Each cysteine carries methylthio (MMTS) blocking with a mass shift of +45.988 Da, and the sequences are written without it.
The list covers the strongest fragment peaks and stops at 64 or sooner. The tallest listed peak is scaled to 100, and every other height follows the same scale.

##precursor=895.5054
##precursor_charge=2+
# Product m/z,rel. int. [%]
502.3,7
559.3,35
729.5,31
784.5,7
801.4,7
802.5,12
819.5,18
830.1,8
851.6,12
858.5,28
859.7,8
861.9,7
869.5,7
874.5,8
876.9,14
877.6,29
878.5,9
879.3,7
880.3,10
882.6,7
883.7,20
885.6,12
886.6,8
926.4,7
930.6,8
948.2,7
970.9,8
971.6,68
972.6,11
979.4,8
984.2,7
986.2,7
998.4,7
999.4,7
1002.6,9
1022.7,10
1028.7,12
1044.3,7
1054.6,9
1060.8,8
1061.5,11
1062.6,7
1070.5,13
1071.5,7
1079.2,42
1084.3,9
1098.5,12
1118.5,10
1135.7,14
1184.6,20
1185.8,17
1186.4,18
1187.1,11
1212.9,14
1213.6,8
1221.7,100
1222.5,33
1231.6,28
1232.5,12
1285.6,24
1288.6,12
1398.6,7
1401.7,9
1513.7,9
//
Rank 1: IYDITNVLEGIGILEK (tentative, 50%); else IYDITNVLEGIGLIEK (tentative, 50%)
Mass alone cannot separate the I and L versions.
Neutral mass: 1788.996 Da
Peak labels for the first candidate: y4 at 502.3, y5 at 559.3, y7 at 729.5, b7-H2O at 801.4, b7-NH3 at 802.5, b7 at 819.5, y15-H2O^2 at 830.1, y8 at 858.5, y8+i at 859.7, y9 at 971.6, y9+i at 972.6, b9-NH3 at 1044.3, b9 at 1061.5, b9+i at 1062.6, y10 at 1070.5, y10+i at 1071.5, b10 at 1118.5, y11 at 1184.6, b11-H2O at 1213.6, b11 at 1231.6, b11+i at 1232.5, y12 at 1285.6, b12 at 1288.6, y13 at 1398.6, b13 at 1401.7, y14 at 1513.7

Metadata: This sample is of Bemisia tabaci origin. Sample conditions: material: whole adult insects; medium: cotton seedlings. Proteolysis: trypsin. MS/MS acquired on LTQ Orbitrap Velos. Fragment masses are of low resolution, good to about 0.5 m/z.